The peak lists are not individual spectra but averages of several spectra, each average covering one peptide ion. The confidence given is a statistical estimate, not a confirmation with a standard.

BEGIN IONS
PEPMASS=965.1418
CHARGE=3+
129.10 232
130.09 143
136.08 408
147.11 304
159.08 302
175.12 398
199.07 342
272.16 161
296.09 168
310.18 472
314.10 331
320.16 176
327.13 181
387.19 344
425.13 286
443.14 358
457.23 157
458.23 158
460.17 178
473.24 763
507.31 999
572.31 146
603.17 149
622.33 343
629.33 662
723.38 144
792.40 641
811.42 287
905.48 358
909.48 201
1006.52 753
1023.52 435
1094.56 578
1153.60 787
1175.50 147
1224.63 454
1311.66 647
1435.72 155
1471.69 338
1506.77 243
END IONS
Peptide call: TGLDAQQTNMDVIANNLANVSTN[+0.9840]GFKR
Probability: 99%
Calculated mass: 2892.4036 Da
Share of listed intensity explained: 37%
Annotated peaks: 175.12 is y1+, 507.31 is y4+, 622.33 is y5+, 723.38 is y6+, 909.48 is y8+, 1023.52 is y9+, 1094.56 is y10+, 1435.72 is y13+, 1506.77 is y14+, 159.08 is b2+, 272.16 is b3+, 387.19 is b4+, 458.23 is b5+, 1175.50 is b11+, 792.40 is y7-H2O+

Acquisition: Organism(s): Escherichia coli. Peptide fragmentation: HCD.